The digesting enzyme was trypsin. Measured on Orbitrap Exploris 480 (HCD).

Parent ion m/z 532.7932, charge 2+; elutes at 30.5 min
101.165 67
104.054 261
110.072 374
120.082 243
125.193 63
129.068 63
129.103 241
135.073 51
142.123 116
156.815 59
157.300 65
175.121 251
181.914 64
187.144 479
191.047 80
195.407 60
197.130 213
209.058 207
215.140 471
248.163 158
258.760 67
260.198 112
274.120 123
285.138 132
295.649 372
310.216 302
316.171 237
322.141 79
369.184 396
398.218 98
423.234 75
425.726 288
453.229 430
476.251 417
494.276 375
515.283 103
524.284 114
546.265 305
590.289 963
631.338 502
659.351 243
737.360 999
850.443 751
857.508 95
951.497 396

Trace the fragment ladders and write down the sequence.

Precursor m/z 532.7932 at 2+ works out to 1063.572 Da neutral mass.

y ladder (C-terminus first), start = water + proton (19.018):
y1 175.121: +156.103 = R
y3 453.229: +278.108 = possibly D + Y, or F + M
y4 590.289: +137.060 = H
y5 737.360: +147.071 = F
y6 850.443: +113.083 = L/I
y7 951.497: +101.054 = T
Interval from the last y ion to the full peptide (MH+): 113.08 = L/I

So far the sequence reads LTLFH(278.108 Da)R, with masses in place of the unread parts. L is written for L/I.

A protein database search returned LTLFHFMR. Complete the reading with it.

FM accounts for the 278.108 gap (calc. 278.109).
Peptide mass: 1063.564 Da (calculated).

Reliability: 0.99
Identified fragments:
104.054	M immonium
110.072	H immonium
120.082	F immonium
175.121	y1
187.144	a2
197.130	b2-H2O
215.140	b2
285.138	int(FH)
295.649	y4^2+
310.216	b3-H2O
369.184	y5^2+
398.218	int(LFH)
425.726	y6^2+
453.229	y3
476.251	y7^2+
524.284	parent-NH3^2+
590.289	y4
737.360	y5
850.443	y6
951.497	y7